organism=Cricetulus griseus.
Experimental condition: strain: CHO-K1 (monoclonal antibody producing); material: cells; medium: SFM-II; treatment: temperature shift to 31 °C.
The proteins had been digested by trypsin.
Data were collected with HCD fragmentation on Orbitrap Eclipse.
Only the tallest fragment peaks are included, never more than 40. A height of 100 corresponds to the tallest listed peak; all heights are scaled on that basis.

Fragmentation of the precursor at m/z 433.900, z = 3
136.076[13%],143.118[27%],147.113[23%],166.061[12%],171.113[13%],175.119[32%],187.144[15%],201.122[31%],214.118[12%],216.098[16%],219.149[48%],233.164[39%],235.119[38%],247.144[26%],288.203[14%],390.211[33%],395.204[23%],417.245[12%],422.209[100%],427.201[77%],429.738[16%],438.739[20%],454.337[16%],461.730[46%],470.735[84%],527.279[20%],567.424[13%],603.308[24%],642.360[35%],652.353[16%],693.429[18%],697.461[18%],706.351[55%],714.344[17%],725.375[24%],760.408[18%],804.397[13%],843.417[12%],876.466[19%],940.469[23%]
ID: VFIPHGVIM(ox)DR, 0.99
Modifications: oxidation on M9
Molecular formula: C59H94N16O15S
Theoretical neutral mass: 1298.6805 Da
Organism: Cricetulus griseus
Neutral mass: 1298.678 Da
Assignments:
* 175.12 = y1+
* 219.15 = a2+
* 235.12 = internal-PH
* 247.14 = b2+
* 390.21 = y7-CH4SO++
* 422.21 = y7++
* 438.74 = y8-CH4SO++
* 461.73 = y8-H2O++
* 470.74 = y8++
* 527.28 = y9++
* 642.36 = y6-CH4SO+
* 706.35 = y6+
* 843.42 = y7+
* 876.47 = y8-CH4SO+
* 940.47 = y8+
Probable second peptide in the scan: KLVILEGELER [z=3] - y3+ 417.25, b4+ 454.34, b5+ 567.42, y5+ 603.31